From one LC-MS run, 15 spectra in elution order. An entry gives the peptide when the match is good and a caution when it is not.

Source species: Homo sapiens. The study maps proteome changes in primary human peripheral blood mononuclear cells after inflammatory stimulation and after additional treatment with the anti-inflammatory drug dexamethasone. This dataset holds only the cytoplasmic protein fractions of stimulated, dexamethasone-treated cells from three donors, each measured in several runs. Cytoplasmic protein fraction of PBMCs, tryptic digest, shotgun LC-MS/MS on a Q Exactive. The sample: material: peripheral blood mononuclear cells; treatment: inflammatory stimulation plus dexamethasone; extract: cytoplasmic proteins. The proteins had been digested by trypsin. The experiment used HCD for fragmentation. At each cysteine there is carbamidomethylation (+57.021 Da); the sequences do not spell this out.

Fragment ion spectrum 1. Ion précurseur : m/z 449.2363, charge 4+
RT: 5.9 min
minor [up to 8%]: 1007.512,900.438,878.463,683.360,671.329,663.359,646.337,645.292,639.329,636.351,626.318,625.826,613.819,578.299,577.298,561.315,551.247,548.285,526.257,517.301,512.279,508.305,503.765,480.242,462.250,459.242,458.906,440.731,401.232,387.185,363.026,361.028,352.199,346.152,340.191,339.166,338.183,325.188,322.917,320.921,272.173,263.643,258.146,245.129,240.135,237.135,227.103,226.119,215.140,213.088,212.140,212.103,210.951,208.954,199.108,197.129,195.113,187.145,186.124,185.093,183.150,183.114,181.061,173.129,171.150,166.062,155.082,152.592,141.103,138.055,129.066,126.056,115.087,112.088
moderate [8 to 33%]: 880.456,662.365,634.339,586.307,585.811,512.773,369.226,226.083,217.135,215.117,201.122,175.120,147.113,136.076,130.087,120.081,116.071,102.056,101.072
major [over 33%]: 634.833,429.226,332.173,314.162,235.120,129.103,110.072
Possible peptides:
#1 HPPPPPFQ(deam)NQQRPPR	low
#2 HPPPPPFQN(deam)QQRPPR	very low
#3 HPPPPPFQNQ(deam)QRPPR	very low
#4 HPPPPPFQNQQ(deam)RPPR	very low
The fragments leave the site open.
Peak identities under the best match:
110.07  imm(H)
332.17  b3
634.83  y10++
314.16  b3-H2O
429.23  b4
235.12  b2
586.31  y9++
175.12  y1
120.08  imm(F)
369.23  y3
512.77  y8++
215.12  b4++
101.07  imm(Q)
217.14  int PF-CO
683.36  y11++
626.32  y10-NH3++
263.64  b5++
401.23  a4
112.09  imm(R-NH3)
352.20  y3-NH3
195.11  int PP
245.13  int PF
878.46  y7-NH3
272.17  y2
508.31  y4-NH3
1007.51  y8-NH3

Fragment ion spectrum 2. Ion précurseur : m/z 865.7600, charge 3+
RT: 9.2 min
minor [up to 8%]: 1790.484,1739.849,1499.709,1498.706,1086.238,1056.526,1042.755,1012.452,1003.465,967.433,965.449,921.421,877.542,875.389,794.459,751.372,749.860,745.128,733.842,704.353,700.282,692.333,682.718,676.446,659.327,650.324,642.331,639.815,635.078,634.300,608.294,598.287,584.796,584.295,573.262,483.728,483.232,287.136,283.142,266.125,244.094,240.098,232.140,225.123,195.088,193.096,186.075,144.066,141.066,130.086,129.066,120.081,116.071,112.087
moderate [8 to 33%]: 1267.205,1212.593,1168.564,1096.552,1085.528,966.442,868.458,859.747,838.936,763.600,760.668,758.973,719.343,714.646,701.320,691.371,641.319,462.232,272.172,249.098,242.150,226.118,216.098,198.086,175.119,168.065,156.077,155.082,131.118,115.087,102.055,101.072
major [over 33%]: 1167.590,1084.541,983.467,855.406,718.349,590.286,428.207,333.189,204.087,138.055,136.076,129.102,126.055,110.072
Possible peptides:
#1 LQQDRLNSEQSQALQHQQETGR at M+1	moderate
#2 LQQDRLNSEQSQ(deam)ALQHQQETGR	very low
Deamidation and a 13C precursor both add about 1 Da.
Peak identities under the best match:
110.07  imm(H)
855.41  y7
718.35  y6
983.47  y8
428.21  y7++
590.29  y5
1084.54  b9
333.19  y3
1167.59  y10
101.07  imm(Q)
1096.55  y9
242.15  b2
175.12  y1
859.75  p-NH3+++
462.23  y4
1212.59  b10
701.32  y6-NH3
1168.56  y20-NH3++
641.32  b11-H2O++
216.10  int QS
966.44  y8-NH3
102.06  imm(E)
868.46  b7
198.09  int QS-H2O
965.45  y8-H2O
584.80  y10++ 13C
287.14  y5-NH3++
749.86  b13++
639.82  y11-NH3++
112.09  imm(R-NH3)
650.32  b11++
266.13  int QH
573.26  y5-NH3
1499.71  b13 13C
598.29  b10-NH3++
483.73  y8-NH3++
1739.85  b15
232.14  y2
225.12  b2-NH3
1498.71  b13
244.09  int QD
584.30  y10++
483.23  y8-H2O++

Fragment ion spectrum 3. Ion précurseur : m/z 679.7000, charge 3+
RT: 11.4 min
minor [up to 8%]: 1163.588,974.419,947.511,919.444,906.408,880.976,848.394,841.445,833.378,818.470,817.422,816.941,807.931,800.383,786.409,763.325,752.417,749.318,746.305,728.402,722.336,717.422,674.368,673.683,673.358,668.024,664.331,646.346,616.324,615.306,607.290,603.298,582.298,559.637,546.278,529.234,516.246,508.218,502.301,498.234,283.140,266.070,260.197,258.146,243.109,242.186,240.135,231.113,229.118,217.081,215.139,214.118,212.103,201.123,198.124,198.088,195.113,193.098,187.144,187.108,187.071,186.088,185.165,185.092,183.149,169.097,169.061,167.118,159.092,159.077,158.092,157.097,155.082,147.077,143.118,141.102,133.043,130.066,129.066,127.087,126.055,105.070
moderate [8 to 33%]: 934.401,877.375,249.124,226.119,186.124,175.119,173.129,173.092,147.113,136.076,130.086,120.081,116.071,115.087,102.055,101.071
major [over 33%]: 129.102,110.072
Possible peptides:
#1 EFKEVLKSEETSKNQIK	very high
Peak identities:
129.10  y1-H2O
120.08  imm(F)
147.11  y1
130.09  y1-NH3
102.06  a1
249.12  a2
101.07  imm(Q)
1163.59  y10
516.25  b4-H2O
818.47  y7
242.19  y2-H2O
717.42  y6
582.30  y10++
646.35  y11++
816.94  y14++
947.51  y8
728.40  b6-H2O
807.93  y14-H2O++
752.42  y13++
615.31  b5-H2O
260.20  y2
502.30  y4

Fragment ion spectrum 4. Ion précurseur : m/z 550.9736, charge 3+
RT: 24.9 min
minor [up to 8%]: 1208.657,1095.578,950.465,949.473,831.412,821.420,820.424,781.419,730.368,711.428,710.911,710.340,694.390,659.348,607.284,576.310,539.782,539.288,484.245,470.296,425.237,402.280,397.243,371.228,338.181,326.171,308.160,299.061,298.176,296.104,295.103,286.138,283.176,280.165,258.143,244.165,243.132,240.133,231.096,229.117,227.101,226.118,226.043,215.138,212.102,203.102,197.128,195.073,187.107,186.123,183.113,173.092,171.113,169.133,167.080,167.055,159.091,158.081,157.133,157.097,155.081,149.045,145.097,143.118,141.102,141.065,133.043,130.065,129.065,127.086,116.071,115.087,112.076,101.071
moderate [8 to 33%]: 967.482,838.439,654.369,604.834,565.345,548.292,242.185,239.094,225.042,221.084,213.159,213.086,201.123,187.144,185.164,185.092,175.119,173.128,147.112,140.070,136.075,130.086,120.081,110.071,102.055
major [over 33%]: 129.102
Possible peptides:
#1 ETIVLKEGSEYRVK	very high
Peak identities:
129.10  y1-H2O
967.48  y8
838.44  y7
136.08  imm(Y)
548.29  y9++
102.06  a1
604.83  y10++
565.35  y4
213.09  b2-H2O
147.11  y1
654.37  y11++
130.09  y1-NH3
203.10  a2
1095.58  y9
949.47  y8-H2O
326.17  b3-H2O
539.78  y9-NH3++
950.47  y8-NH3
231.10  b2
694.39  y5
781.42  y6
371.23  int LKE
484.25  y8++
425.24  b4-H2O
470.30  int VLKE
539.29  y9-H2O++
710.91  y12++
821.42  y7-NH3
402.28  y3
1208.66  y10
820.42  y7-H2O
283.18  y4++

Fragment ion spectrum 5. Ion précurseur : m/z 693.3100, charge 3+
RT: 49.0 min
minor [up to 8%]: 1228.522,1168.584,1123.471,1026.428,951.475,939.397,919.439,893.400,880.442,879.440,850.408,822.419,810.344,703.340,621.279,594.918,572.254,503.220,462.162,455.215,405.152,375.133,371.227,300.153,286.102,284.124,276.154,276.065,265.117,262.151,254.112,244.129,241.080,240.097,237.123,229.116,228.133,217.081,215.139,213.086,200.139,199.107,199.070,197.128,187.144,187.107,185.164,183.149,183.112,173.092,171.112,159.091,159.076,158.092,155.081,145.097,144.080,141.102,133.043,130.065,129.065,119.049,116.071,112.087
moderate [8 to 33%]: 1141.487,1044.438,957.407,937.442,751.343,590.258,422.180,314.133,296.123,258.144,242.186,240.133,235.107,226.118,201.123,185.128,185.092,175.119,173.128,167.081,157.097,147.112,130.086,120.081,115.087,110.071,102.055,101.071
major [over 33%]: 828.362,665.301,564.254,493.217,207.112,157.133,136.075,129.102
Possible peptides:
#1 AYIKDCVSPSEYTAACSR	high
Peak identities:
136.08  imm(Y)
665.30  y6
564.25  y5
207.11  a2
493.22  y4
828.36  y7
235.11  b2
175.12  y1
102.06  imm(E)
167.08  int SP-H2O
185.09  int SP
1044.44  y9
957.41  y8
157.10  int SP-CO
1141.49  y10
296.12  int PSE-H2O
422.18  y3
314.13  int PSE
242.19  int IK
937.44  b8
751.34  b6
919.44  b8-H2O
173.09  int TA
850.41  b7
262.15  y2
244.13  int KD
133.04  imm(C(cam))
405.15  y3-NH3
158.09  y1-NH3
822.42  a7
939.40  y8-H2O
1026.43  y9-H2O
265.12  int YT
155.08  int TA-H2O
375.13  int DCV
462.16  int DCVS
276.07  int DC
217.08  int SE
112.09  imm(R-NH3)
145.10  int TA-CO
1123.47  y10-H2O
187.11  int VS
199.07  int SE-H2O
237.12  int YT-CO
1228.52  y11

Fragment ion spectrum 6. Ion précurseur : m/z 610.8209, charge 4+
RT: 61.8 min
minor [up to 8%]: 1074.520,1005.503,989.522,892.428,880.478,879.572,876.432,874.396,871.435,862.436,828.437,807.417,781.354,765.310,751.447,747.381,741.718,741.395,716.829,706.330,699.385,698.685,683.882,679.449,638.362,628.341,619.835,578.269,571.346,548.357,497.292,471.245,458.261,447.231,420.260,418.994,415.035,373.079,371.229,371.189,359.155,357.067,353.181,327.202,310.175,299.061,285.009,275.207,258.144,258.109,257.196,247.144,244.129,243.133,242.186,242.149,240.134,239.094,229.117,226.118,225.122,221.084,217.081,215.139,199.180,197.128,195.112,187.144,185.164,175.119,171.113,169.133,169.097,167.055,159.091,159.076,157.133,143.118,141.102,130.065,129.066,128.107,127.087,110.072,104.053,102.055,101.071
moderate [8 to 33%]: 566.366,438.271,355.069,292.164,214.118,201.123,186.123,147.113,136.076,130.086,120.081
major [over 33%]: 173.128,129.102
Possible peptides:
#1 SLKELQEMDKDDESLIKYKK	very high
Peak identities:
129.10  y1-H2O
173.13  a2
147.11  y1
136.08  imm(Y)
130.09  y1-NH3
438.27  y3
201.12  b2
566.37  y4
102.06  imm(E)
679.45  y5
275.21  y2
101.07  imm(Q)
458.26  b4
828.44  b7
420.26  y3-H2O
741.40  y12++
104.05  imm(M)
571.35  b5
371.23  int LKE
747.38  y18+++
871.44  y14++
862.44  y14-H2O++
471.25  b8-H2O++
548.36  y4-H2O
879.57  y7
257.20  y2-H2O
683.88  y11++
781.35  b13++
716.83  b12++
619.84  y10++
371.19  int ELQ
353.18  int ELQ-H2O
359.16  int DKD
1074.52  b9

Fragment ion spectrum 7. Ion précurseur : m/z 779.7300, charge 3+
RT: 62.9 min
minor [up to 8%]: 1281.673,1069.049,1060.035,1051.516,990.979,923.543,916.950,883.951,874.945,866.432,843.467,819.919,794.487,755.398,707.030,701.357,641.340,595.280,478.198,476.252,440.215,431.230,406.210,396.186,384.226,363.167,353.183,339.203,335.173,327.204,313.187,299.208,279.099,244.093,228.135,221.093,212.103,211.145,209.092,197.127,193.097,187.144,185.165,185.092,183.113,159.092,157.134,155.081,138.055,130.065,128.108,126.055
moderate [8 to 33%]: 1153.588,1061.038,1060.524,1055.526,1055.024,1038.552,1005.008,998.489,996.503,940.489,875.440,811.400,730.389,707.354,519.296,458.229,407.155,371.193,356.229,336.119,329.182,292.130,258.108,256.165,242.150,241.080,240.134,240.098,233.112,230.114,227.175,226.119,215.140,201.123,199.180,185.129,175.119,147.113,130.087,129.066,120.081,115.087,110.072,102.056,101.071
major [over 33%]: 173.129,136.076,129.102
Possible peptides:
#1 SIQEIQELDKDDESLRKYK	high
Peak identities:
173.13  a2
129.10  y1-H2O
136.08  imm(Y)
101.07  imm(Q)
201.12  b2
1060.52  y17-NH3++
458.23  b4
875.44  y14-NH3++
371.19  int IQE
147.11  y1
940.49  y15++
1005.01  y16++
130.09  y1-NH3
1153.59  y9
996.50  y16-NH3++
329.18  b3
102.06  imm(E)
1038.55  y8
811.40  y13-NH3++
923.54  y7
883.95  y14++
183.11  b2-H2O
353.18  int IQE-H2O
819.92  y13++
1281.67  y10
874.95  y14-H2O++
755.40  y12++
794.49  y6
641.34  y10++
440.22  b4-H2O
1069.05  y17++
1060.04  y17-H2O++

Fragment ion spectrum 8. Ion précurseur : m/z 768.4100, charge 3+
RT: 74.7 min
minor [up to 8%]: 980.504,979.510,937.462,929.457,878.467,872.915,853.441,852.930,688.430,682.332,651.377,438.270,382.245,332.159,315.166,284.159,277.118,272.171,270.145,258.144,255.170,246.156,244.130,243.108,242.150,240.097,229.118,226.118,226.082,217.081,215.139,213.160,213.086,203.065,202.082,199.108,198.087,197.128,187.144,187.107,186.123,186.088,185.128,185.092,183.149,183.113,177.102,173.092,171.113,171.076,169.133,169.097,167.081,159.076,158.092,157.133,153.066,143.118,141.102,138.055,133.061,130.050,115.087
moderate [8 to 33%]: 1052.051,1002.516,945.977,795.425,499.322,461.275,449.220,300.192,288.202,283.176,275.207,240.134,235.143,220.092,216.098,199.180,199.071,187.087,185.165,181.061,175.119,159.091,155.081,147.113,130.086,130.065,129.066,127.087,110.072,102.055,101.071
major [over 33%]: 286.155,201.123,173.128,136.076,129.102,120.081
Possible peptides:
#1 SLVIWDNDRLTCIQKGEKK	high
Peak identities:
129.10  y1-H2O
173.13  a2
201.12  b2
945.98  y15++
300.19  b3
147.11  y1
101.07  imm(Q)
159.09  imm(W)
1002.52  y16++
130.09  y1-NH3
102.06  imm(E)
275.21  y2
795.43  y13++
461.28  y4
1052.05  y17++
937.46  y15-NH3++
315.17  int KGE
183.11  b2-H2O
852.93  y14++

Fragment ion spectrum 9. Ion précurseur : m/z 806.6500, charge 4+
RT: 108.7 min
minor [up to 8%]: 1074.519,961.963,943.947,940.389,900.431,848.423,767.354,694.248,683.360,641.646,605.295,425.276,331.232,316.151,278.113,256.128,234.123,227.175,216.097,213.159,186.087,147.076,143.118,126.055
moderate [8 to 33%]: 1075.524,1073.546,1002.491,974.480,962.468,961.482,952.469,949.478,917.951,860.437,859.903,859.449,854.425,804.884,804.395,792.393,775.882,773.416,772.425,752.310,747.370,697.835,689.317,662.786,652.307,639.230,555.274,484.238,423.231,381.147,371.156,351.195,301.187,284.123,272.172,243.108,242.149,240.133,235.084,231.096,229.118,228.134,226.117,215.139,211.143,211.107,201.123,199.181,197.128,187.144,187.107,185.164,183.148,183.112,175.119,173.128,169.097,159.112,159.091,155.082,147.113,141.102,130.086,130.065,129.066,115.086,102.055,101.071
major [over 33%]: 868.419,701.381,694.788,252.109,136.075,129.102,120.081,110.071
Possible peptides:
#1 NHEEEISTLRGQVGGQVSVEVDSAPGTDLAK at M+1	high
Peak identities:
701.38  y7
129.10  y1-H2O
868.42  b16++
252.11  b2
110.07  imm(H)
101.07  imm(Q)
974.48  y10
747.37  b13++
952.47  b18-H2O++
371.16  int DSAP
201.12  y2-NH3
697.84  b12++
147.11  y1
102.06  imm(E)
775.88  b14++
859.45  y9
639.23  b5
917.95  b17++
235.08  b2-NH3
1075.52  b20++
351.20  y7++
804.40  b15++
961.48  b18++
130.09  y1-NH3
752.31  b6
381.15  b3
772.43  y8
1073.55  y11
555.27  int PGTDLA
243.11  int GGQ
226.12  int APG
1002.49  b29+++
859.90  b16-NH3++
484.24  int PGTDL
689.32  b12-NH3++
683.36  y7-H2O
940.39  b8
256.13  int SAP
316.15  int SVE
331.23  y3
767.35  b14-NH3++
605.30  b10++

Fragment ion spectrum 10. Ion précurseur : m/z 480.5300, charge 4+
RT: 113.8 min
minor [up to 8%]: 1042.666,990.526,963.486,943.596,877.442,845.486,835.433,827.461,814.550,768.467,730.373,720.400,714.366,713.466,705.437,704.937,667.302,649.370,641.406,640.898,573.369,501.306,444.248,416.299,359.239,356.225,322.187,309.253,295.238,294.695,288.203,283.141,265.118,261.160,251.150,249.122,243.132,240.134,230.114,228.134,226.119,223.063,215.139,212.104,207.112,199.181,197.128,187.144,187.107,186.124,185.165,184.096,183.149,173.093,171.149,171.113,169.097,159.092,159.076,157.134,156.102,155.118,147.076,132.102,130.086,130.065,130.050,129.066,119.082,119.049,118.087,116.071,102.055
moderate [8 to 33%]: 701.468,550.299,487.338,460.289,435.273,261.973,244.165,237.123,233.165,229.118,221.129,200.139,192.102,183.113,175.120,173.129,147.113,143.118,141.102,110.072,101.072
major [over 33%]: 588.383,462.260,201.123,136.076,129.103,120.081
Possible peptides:
#1 DLYTQQKVEILTALRK	very high
Peak identities:
201.12  a2
136.08  imm(Y)
129.10  y1-H2O
588.38  y5
701.47  y6
487.34  y4
229.12  b2
200.14  y3-NH3++
147.11  y1
101.07  imm(Q)
814.55  y7
130.09  y1-NH3
943.60  y8
877.44  b7
102.06  imm(E)
416.30  y3
1042.67  y9
705.44  y12-H2O++ 13C
294.70  y5++
704.94  y12-H2O++

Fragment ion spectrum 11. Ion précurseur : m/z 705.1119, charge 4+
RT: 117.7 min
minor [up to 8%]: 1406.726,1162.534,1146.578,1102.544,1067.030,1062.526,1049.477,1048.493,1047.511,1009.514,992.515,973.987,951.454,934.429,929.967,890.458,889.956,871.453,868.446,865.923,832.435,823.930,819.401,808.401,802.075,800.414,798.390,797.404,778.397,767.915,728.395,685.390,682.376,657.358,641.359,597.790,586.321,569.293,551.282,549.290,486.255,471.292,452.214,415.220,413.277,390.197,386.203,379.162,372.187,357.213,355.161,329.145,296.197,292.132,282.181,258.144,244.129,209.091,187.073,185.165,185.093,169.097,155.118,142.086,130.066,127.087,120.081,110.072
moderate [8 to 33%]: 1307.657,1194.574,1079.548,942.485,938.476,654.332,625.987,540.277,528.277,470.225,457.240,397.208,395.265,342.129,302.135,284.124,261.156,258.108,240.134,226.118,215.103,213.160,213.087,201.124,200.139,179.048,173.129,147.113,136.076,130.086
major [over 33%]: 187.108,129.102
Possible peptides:
#1 DVSLAKADAAPDEKVLDSGFREIENK	very high
Peak identities:
129.10  y1-H2O
187.11  a2
215.10  b2
261.16  y2
540.28  y9++
284.12  b3-H2O
938.48  y16++
302.14  b3
240.13  int AAP
213.09  int PD
1079.55  y9
342.13  int PDE
173.13  int SL-CO
200.14  int AK
470.23  int PDEK
201.12  int SL
130.09  y1-NH3
147.11  y1
397.21  b4-H2O
1307.66  y11
528.28  int REIE
654.33  y11++
213.16  int VL
625.99  y16+++
258.11  int ADA
942.49  b10
1194.57  y10
185.17  int VL-CO
871.45  b9
386.20  y6-NH3++
244.13  y2-NH3
486.26  b5
800.41  b8
832.44  y14++
1102.54  y20++
569.29  int PDEKV
120.08  imm(F)
767.92  y13++
1406.73  y12
597.79  y10++
685.39  b7
929.97  y16-NH3++
329.15  int ADAA
890.46  y15++ 13C
1067.03  y19++
169.10  int AP
355.16  int DAAP
357.21  int EKV
185.09  int PD-CO
992.52  y8
868.45  y24+++
1009.51  y18++
187.07  int AD
415.22  b4
889.96  y15++
1062.53  y9-NH3
258.14  int EK
372.19  y3-H2O
682.38  int PDEKVL
390.20  y3
973.99  y17++
823.93  y14-NH3++

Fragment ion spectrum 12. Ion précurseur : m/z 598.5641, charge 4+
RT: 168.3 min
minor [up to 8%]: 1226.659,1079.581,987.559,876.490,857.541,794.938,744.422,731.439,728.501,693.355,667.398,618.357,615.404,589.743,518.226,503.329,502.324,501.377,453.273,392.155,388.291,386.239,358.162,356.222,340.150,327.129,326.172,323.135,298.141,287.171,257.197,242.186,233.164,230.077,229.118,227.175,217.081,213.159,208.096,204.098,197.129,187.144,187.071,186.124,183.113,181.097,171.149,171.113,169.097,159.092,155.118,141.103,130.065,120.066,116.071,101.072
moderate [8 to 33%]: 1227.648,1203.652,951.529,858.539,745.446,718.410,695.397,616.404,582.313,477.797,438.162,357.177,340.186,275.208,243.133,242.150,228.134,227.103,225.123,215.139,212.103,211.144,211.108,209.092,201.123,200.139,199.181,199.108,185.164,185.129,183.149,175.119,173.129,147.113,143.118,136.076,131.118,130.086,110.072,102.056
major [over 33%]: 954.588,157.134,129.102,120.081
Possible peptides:
#1 AIEPNDYTGKVSEEIEDIIKK	very high
Peak identities:
157.13  a2
129.10  y1-H2O
185.13  b2
136.08  imm(Y)
147.11  y1
102.06  imm(E)
745.45  y6
275.21  y2
130.09  y1-NH3
340.19  int IEP
616.40  y5
858.54  y7
1203.65  y10
327.13  int PND
794.94  y14++
388.29  y3
358.16  int IED
501.38  y4
693.36  y18+++
987.56  y8
257.20  y2-H2O
340.15  int IED-H2O
876.49  y15++
744.42  y13++
287.17  int TGK
386.24  int TGKV

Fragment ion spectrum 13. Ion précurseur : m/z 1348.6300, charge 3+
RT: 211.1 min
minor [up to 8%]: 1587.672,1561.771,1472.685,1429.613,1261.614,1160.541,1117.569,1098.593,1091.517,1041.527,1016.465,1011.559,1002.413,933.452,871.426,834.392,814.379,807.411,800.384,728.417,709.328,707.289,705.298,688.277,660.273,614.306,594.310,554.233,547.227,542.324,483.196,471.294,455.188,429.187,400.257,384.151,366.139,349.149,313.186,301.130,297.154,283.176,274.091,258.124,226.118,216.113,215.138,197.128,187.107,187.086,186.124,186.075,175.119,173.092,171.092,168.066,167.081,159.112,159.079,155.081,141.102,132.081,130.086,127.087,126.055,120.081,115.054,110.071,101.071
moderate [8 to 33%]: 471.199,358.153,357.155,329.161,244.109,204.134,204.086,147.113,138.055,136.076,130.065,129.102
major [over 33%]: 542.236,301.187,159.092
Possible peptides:
#1 MAGWNAYIDNLMADGTCQDAAIVGYKDSPSVWAAVPGK at M+1	low
#2 MAGWN(deam)AYIDNLMADGTCQDAAIVGYKDSPSVWAAVPGK	very low
#3 MAGWNAYIDN(deam)LMADGTCQDAAIVGYKDSPSVWAAVPGK	very low
#4 MAGWNAYIDNLMADGTCQ(deam)DAAIVGYKDSPSVWAAVPGK	very low
Peak identities under the best match:
301.19  y3
159.09  imm(W)
204.13  y2
129.10  y1-H2O
147.11  y1
329.16  int WAA
244.11  int GW
358.15  int GWN
136.08  imm(Y)
130.09  y1-NH3
186.12  y2-H2O
400.26  y4
283.18  y3-H2O
216.11  int GW-CO
155.08  int PG
301.13  int WN
349.15  int NAY
542.32  y6
429.19  int AGWN
471.29  y5
197.13  int VP
1011.56  y10
127.09  int PG-CO
1098.59  y11
187.11  y2-NH3
728.42  y7
101.07  imm(Q)
258.12  int WA

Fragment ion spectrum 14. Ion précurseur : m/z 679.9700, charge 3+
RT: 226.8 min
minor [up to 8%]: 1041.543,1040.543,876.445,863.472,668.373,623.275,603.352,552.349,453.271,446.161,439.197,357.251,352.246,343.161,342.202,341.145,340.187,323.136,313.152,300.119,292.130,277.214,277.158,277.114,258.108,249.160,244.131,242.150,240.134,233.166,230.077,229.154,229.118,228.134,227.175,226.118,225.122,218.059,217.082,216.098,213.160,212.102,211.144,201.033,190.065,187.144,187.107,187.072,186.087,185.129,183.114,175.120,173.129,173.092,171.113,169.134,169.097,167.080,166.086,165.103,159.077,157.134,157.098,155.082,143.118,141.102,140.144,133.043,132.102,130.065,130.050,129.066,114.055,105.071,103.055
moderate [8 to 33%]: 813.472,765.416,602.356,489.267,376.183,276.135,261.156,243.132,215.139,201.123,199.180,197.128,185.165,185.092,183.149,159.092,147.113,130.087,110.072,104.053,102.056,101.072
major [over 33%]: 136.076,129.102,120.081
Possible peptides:
#1 GCN(deam)GGFMTTAFQYIIDNK	high
#2 GCNGGFMTTAFQ(deam)YIIDNK	very low
The fragments leave the site open.
Peak identities under the best match:
120.08  imm(F)
129.10  y1-H2O
136.08  imm(Y)
261.16  y2
101.07  imm(Q)
489.27  y4
376.18  y3
765.42  y6
147.11  y1
104.05  imm(M)
602.36  y5
130.09  y1-NH3
218.06  b2
244.13  y2-NH3
230.08  int N(deam)GG
876.45  y7-NH3
342.20  int IID
1041.54  y8 13C
190.07  a2
133.04  imm(C(cam))
439.20  int FQY
1040.54  y8
343.16  int IDN

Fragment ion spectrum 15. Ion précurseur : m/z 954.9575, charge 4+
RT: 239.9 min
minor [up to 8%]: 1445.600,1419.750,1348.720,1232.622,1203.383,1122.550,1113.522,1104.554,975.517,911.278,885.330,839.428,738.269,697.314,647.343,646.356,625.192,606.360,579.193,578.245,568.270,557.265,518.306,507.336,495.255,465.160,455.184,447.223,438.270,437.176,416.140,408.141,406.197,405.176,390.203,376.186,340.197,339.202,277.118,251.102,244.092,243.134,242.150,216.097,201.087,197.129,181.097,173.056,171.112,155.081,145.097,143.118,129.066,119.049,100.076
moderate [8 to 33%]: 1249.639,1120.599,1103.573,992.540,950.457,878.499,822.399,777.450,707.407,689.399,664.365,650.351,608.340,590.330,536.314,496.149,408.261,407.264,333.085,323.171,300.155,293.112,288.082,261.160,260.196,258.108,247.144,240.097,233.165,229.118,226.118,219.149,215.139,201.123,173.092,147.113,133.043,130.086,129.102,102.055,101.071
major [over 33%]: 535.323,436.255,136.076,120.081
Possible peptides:
#1 ATPPQIVN(deam)GDQYCGDYELFVEAVEQNTLQEFLK	low
#2 ATPPQIVNGDQYCGDYELFVEAVEQNTLQEFLK at M+1	very low
#3 ATPPQIVNGDQ(deam)YCGDYELFVEAVEQNTLQEFLK	very low
Peak identities under the best match:
136.08  imm(Y)
120.08  imm(F)
535.32  int PPQIV
436.26  int PPQI
323.17  int PPQ
707.41  b7
147.11  y1
333.09  int CGD
229.12  int VE
293.11  int YE
664.37  y5
992.54  y8
133.04  imm(C(cam))
407.26  y3
608.34  b6
950.46  p-H2O++++
1249.64  y10
129.10  y1-H2O
260.20  y2
650.35  int PPQIVN(deam)
130.09  y1-NH3
689.40  b7-H2O
878.50  y7
777.45  y6
300.16  int VEA
219.15  int FV-CO
101.07  imm(Q)
258.11  int EQ
247.14  int FV
1120.60  y9
226.12  int PQ
240.10  int EQ-H2O
261.16  int LF
201.12  int VE-CO
288.08  int N(deam)GD
173.09  b2
215.14  int TL
233.17  int LF-CO
1103.57  y9-NH3
590.33  b6-H2O
102.06  imm(E)
496.15  int YCGD
416.14  int N(deam)GDQ
406.20  int YEL
647.34  y5-NH3
1122.55  b11
447.22  int FVEA
201.09  int EA
376.19  int FVE
242.15  a3
405.18  int QEF
143.12  int AV-CO
171.11  int AV
495.26  b5
145.10  a2
1348.72  y11
465.16  int GDYE
339.20  int PQI
1232.62  y10-NH3
243.13  int EL
216.10  int NT
975.52  y8-NH3
244.09  int DQ
1419.75  y12
197.13  int TL-H2O
408.14  int DYE
646.36  y5-H2O
438.27  int PQIV
390.20  int ELF
155.08  b2-H2O
173.06  int N(deam)G
277.12  int EF